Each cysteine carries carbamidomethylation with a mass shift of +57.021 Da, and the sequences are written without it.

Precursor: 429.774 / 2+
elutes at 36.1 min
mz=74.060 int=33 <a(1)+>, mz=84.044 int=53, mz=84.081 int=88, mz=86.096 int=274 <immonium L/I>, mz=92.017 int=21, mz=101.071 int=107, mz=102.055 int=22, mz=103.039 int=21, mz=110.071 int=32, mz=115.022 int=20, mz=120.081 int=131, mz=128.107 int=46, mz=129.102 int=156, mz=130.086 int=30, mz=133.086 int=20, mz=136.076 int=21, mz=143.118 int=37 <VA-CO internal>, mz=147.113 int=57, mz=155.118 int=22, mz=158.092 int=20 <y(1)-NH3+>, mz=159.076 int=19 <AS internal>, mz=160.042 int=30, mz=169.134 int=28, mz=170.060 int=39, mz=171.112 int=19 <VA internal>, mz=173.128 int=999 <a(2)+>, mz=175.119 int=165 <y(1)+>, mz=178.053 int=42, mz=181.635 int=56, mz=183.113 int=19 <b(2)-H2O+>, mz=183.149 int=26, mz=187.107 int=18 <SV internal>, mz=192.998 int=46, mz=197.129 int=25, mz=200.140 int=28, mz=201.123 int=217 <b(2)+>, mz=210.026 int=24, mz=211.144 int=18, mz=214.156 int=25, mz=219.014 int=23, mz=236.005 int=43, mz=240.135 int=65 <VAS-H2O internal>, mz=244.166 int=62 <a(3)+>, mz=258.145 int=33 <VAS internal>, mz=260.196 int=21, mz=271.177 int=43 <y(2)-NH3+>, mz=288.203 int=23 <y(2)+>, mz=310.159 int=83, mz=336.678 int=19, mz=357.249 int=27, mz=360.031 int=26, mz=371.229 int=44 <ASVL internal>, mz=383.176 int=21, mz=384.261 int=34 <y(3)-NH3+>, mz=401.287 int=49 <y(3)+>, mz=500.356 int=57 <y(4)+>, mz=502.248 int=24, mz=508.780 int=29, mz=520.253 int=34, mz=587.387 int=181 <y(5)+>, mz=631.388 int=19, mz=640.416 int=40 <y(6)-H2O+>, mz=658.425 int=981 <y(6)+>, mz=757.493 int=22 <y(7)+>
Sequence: TVASVLLR
Certainty: 0.99
Calculated mass: 857.5335 Da; Share of listed intensity explained: 68%; Backbone bonds with an ion: 7 of 7; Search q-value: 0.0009; Taxon: Mus musculus

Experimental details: Sample source (organism): Mus musculus. Conditions of this sample: material: keratinocytes; genotype: Cre-inducible TurboID-MAP3K1 transgenic. Enzyme: trypsin. The fragmentation method was HCD, and the measurements were made on Orbitrap Eclipse.